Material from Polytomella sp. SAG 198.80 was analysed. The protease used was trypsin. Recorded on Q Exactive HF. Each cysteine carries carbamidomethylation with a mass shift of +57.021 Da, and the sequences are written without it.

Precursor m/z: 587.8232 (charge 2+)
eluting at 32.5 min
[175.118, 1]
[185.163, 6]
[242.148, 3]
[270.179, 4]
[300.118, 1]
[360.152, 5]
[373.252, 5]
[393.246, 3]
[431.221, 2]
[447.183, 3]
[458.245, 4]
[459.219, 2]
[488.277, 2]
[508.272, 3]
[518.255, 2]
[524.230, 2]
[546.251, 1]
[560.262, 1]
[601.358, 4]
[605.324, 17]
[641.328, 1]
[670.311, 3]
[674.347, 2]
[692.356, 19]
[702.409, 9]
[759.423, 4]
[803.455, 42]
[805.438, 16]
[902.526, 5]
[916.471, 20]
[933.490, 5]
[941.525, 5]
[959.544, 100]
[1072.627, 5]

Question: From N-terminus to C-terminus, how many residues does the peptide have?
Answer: 11 residues.

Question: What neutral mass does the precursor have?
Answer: Evaluating 2 × (m/z − 1.00728) gives 1173.632 Da.

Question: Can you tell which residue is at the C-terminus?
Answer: Lysine [K].

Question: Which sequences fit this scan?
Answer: AGIQLSPDFVK
Probability correct: 99%

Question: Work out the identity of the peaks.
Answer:
242.148 b(3)
300.118 internal SPD
360.152 internal PDF
393.246 y(3)
447.183 internal SPDF
458.245 y(8)-H2O++
459.219 internal PDFV
508.272 y(4)
605.324 y(5)
674.347 y(6)-H2O
692.356 y(6)
805.438 y(7)
916.471 y(8)-NH3
933.490 y(8)

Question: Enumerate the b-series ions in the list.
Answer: b3.